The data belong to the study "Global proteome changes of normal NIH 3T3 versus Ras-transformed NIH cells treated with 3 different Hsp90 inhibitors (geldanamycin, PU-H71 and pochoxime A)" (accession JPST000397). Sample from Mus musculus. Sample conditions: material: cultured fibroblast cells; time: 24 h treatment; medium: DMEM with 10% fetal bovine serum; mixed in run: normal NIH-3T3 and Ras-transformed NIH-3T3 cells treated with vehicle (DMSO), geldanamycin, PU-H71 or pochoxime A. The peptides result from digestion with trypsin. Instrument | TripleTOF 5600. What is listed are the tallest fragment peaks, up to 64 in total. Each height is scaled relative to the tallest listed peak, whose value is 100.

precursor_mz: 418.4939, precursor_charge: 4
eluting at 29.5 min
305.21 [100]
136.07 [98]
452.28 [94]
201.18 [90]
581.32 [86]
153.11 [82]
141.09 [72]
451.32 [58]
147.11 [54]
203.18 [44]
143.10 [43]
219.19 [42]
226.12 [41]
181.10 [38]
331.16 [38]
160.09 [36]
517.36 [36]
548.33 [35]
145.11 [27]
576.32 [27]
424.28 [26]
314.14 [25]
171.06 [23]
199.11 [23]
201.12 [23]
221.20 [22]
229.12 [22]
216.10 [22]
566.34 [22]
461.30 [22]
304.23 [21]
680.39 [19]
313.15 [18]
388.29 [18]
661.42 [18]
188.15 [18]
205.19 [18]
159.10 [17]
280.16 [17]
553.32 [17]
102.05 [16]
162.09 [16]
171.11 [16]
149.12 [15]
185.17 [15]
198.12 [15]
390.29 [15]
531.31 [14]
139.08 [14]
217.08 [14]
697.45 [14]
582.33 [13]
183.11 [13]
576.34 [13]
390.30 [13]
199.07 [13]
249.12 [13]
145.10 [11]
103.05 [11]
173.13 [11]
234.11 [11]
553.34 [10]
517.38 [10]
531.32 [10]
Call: [+304.2054]-FEVIDK[+304.2054]PQS (near certain, 98%)
Modified residues: an iTRAQ 8-plex tag on the N-terminus and an iTRAQ 8-plex tag on K6
Chemical formula: C62[13C]14H123N17[15N]2O22
Bonds covered: 5 of 8
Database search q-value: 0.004
Observed mass: 1669.946 Da
Identified fragments: 234.11 y(2) +QS, 331.16 y(3) +P, 452.28 b(1) +[+304.2054]-F, 581.32 b(2) +E, 680.39 b(3) +V, 216.10 y(2)-H2O, 217.08 y(2)-NH3, 313.15 y(3)-H2O, 314.14 y(3)-NH3, 424.28 a(1), 553.32 a(2), 102.05 imm(E)